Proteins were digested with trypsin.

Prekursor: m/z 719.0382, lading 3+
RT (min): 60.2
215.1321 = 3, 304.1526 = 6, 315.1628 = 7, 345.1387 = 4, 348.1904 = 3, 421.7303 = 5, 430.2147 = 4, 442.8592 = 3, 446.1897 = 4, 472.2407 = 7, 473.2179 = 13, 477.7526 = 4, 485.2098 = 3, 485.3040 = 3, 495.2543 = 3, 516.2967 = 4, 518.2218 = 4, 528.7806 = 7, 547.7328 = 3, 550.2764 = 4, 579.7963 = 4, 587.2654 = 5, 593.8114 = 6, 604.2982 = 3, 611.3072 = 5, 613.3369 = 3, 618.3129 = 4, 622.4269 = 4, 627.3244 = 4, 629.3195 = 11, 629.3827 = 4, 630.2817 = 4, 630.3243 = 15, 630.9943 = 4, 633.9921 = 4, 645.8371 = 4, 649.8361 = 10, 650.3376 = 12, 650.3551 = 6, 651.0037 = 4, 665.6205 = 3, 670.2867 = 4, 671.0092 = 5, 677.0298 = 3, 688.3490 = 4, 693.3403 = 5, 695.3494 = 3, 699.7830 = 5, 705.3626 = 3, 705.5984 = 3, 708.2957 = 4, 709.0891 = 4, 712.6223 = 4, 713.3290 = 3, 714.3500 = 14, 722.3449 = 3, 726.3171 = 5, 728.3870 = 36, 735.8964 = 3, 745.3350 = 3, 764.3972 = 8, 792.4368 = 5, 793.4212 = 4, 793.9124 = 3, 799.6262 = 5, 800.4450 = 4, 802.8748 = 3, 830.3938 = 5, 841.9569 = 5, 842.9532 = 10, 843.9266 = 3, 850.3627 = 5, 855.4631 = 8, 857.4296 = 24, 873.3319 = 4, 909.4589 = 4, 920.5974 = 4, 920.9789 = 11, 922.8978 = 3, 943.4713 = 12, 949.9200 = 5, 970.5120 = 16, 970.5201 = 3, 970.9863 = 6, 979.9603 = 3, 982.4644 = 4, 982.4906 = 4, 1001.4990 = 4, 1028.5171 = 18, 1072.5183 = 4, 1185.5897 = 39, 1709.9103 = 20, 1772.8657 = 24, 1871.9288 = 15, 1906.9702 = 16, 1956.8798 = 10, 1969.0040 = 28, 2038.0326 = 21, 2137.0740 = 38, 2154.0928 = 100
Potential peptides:
* VSEEQLKELELEVRPEEV, 99%
Calculated monoisotopic mass: 2154.1056 Da
Error: -5.9 ppm
Matched intensity: 33%
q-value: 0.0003
Precursor neutral mass: 2154.093 Da
Termini: one end was not made by the enzyme
Peak labels: y(4) at 473.2179; y(5) +R at 629.3195; y(5)^2+ at 315.1628; y(6) +V at 728.3870; y(7) +E at 857.4296; y(8) +L at 970.5201; y(9)^2+ +E at 550.2764; y(16) at 1969.0040; y(17)^2+ +S at 1028.5171; b(8) at 943.4713; b(8)^2+ at 472.2407; b(9)^2+ +L at 528.7806; b(10) +E at 1185.5897; b(11)^2+ +L at 649.8361; b(12)^2+ +E at 714.3500; b(14)^2+ +VR at 841.9569; b(17) +PEE at 2038.0326; y(5)-18 at 611.3072; b(12)-18^2+ at 705.3626; b(11)^2+ isotope at 650.3376